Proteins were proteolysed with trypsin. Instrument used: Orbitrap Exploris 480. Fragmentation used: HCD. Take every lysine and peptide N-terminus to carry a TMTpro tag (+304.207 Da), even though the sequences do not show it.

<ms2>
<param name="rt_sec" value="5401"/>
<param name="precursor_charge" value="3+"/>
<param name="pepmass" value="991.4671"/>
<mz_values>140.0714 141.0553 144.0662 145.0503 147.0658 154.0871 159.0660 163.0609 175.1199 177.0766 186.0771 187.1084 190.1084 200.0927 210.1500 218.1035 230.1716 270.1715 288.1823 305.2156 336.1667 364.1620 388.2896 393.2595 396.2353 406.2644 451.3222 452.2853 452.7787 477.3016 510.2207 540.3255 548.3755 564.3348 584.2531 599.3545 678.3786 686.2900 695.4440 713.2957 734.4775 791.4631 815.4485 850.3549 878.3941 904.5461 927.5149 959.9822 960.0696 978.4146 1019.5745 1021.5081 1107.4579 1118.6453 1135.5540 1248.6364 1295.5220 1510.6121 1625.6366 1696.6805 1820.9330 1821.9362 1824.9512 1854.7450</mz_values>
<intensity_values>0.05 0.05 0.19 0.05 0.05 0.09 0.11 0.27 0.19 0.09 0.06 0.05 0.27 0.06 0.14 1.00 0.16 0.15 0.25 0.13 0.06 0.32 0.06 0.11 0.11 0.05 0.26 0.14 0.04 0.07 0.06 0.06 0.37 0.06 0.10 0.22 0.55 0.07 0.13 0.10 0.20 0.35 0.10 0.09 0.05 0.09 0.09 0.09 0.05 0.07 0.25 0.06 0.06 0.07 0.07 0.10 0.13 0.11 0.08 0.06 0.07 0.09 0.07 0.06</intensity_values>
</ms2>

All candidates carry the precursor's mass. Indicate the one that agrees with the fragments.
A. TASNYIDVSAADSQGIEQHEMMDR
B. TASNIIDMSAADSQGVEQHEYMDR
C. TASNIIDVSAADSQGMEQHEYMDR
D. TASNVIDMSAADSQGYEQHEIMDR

C; TASNIIDVSAADSQGMEQHEYMDR. b and y ions with a match: 5 for A, 13 for B, 19 for C and 5 for D.

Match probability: 99%
Peak assignments: b(4) 678.3786; b(5) 791.4631; b(7) 1019.5745; y(1) 175.1199; tag ion 305.2156; y(10) 1295.5220; y(12) 1510.6121; y(4) 584.2531; y(5) 713.2957; b(6) 904.5461; y(6) 850.3549; y(13) 1625.6366; b(2) 477.3016; y(7) 978.4146; b(8) 1118.6453; b(3) 564.3348; y(8) 1107.4579; y(14) 1696.6805; y(16) 1854.7450; b(1) 406.2644